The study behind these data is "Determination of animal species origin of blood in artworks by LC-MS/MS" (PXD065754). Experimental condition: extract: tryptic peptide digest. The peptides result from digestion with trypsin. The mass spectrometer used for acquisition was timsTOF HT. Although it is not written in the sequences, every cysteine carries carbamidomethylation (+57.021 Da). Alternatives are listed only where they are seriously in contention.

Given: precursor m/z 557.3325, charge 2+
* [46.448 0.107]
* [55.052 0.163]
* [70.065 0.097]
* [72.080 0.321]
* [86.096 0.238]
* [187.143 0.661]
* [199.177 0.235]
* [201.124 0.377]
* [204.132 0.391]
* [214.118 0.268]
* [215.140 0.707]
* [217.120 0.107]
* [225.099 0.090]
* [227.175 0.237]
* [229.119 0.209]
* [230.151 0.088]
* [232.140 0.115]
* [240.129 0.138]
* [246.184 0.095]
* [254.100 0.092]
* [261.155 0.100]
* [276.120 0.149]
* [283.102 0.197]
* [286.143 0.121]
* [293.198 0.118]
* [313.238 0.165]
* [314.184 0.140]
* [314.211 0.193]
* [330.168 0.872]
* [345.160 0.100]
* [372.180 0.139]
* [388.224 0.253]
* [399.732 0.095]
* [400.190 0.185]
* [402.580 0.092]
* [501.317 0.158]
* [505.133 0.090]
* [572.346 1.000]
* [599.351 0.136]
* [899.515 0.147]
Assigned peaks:
232.140  y2
388.224  y4
501.317  y5
572.346  y6
899.515  y9
215.140  b2
330.168  b3
314.184  y3-NH3
187.143  a2
201.124  internal LD-CO
214.118  internal GVG
229.119  internal LD
72.080  imm. V
86.096  imm. L/I
Interpretation: TLDLVALGVGR (very high, 98%)
Modifications: none; Molecular formula: C49H88N14O15; Calculated mass: 1112.6554 Da; Precursor error: -4.4 ppm; Observed mass: 1112.650 Da; Residues whose order the peaks leave open: T1-L2, L4-V5, G8-V9, G10-R11